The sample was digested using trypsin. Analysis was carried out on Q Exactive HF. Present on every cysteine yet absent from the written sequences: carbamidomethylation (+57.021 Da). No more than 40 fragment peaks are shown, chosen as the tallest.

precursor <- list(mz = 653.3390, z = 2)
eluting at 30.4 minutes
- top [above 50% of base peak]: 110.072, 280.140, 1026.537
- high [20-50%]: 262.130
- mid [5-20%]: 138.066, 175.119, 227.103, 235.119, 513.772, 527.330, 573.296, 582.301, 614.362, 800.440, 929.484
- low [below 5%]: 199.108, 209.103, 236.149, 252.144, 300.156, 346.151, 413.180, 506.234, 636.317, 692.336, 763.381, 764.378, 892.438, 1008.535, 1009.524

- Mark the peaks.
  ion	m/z
y1	175.119
y5	527.330
y6	614.362
y7	800.440
y8	929.484
y9	1026.537
y9^2+	513.772
y10^2+	582.301
b3	280.140
b5	506.234
y9-H2O	1008.535
y10-H2O^2+	573.296
b3-H2O	262.130
a3	252.144
internal PE-CO	199.108
internal AH	209.103
internal PE	227.103
internal HP	235.119
internal PEW	413.180
immonium H	110.072

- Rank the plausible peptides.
  AAHPEWSPAAIR, probability 99%

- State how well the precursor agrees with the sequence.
  The theoretical value, m/z 653.3386, yields a relative error of +0.7 ppm.

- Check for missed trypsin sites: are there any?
  No missed sites.